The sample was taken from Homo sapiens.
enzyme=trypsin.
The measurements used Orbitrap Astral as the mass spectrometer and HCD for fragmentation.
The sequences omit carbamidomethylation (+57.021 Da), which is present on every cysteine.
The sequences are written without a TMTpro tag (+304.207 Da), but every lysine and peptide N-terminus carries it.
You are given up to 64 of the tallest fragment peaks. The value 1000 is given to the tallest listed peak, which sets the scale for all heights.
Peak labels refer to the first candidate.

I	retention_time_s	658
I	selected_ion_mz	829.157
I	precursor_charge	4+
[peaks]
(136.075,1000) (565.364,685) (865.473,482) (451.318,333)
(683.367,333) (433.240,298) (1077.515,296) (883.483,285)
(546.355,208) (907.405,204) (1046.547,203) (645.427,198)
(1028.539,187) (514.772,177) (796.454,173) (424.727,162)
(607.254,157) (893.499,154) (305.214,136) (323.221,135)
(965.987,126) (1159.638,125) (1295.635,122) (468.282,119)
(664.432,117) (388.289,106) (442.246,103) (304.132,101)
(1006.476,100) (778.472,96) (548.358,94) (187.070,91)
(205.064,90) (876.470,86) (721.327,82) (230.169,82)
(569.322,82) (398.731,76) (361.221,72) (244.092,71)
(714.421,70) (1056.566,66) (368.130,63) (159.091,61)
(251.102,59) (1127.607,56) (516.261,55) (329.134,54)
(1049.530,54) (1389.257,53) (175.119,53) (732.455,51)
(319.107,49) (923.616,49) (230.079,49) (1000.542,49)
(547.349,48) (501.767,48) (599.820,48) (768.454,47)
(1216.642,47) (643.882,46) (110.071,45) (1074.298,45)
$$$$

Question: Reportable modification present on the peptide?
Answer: Yes. What should be reported: oxidation on M14.

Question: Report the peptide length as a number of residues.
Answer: Peptide length = 24 residues.

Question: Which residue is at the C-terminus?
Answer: It is lysine (K).

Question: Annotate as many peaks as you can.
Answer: {"136.075": "imm. Y", "565.364": "y(2)", "865.473": "b(5)-H2O", "451.318": "y(1)", "683.367": "b(3)", "883.483": "b(5)", "1046.547": "b(6)", "1028.539": "b(6)-H2O", "796.454": "b(4)", "893.499": "y(5)", "305.214": "intact tag", "1159.638": "b(7)", "468.282": "b(1)", "664.432": "y(3)", "304.132": "internal GM(ox)V", "778.472": "y(4)", "187.070": "internal GE", "205.064": "internal GM(ox)", "876.470": "y(5)-NH3", "569.322": "b(2)", "244.092": "internal GEG", "1056.566": "y(6)", "368.130": "internal YGM(ox)", "251.102": "internal SY", "1127.607": "y(7)", "319.107": "internal CSA", "230.079": "internal DN", "547.349": "y(2)-H2O", "768.454": "a(4)", "1216.642": "b(8)"}

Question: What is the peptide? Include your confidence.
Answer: YTNLSYIGEGAYGM(ox)VCSAYDNVNK
Estimated confidence: 99%

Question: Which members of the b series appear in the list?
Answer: b1, b2, b3, b4, b5, b6, b7 and b8.

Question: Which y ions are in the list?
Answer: y1, y2, y3, y4, y5, y6 and y7.

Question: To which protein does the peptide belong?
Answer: Mitogen-activated protein kinase 1 (MAPK1, P28482), residues 25 to 48.

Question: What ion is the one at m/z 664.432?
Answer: At m/z 664.432: y(3), corresponding to the last 3 residues (VNK), charge 1+.